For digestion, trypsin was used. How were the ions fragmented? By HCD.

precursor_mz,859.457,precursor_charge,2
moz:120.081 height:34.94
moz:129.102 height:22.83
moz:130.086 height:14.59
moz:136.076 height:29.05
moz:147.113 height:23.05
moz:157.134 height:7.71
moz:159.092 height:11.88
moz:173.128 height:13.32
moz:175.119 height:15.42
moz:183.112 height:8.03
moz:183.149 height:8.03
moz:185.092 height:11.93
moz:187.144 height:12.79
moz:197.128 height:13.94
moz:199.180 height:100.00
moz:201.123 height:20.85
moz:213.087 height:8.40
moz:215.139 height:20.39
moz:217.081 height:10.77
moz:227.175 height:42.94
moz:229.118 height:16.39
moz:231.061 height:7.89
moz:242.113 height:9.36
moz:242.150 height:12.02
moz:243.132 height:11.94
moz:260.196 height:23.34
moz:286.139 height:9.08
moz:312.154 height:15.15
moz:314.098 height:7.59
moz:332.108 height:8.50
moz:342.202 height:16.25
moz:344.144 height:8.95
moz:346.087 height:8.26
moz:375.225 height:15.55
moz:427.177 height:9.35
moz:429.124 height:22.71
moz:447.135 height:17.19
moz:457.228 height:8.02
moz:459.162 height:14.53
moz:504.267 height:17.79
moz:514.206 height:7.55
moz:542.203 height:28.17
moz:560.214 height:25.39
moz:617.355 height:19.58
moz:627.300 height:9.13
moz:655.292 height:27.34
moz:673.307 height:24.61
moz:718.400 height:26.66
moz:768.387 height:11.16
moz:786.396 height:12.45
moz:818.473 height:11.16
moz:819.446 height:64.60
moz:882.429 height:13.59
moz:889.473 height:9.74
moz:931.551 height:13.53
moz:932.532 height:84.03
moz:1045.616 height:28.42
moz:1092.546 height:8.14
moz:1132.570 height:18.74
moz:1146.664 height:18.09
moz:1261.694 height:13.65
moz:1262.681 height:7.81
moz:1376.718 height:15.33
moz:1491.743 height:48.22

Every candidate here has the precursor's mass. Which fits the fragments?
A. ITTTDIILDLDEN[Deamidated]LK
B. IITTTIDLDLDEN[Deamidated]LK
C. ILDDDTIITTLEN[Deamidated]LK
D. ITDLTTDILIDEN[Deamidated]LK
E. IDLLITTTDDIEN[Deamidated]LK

It's C: ILDDDTIITTLEN[Deamidated]LK.

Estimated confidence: near certain, 99%
Labelled peaks:
129.102: y1-H2O
130.086: y1-NH3
147.113: y1
187.144: internal-TI-CO
197.128: internal-TI-H2O
199.180: a2
201.123: internal-LD-CO
215.139: internal-TI
217.081: internal-DT
227.175: b2
229.118: internal-LD
231.061: internal-DD
243.132: internal-LE
260.196: y2
314.098: internal-DDT-H2O
332.108: internal-DDT
342.202: b3
344.144: internal-LDD
346.087: internal-DDD
375.225: y3
447.135: internal-DDDT
457.228: b4
504.267: y4
617.355: y5
655.292: b6-H2O
673.307: b6
718.400: y6
768.387: b7-H2O
786.396: b7
819.446: y7
932.532: y8
1045.616: y9
1146.664: y10
1261.694: y11
1376.718: y12
1491.743: y13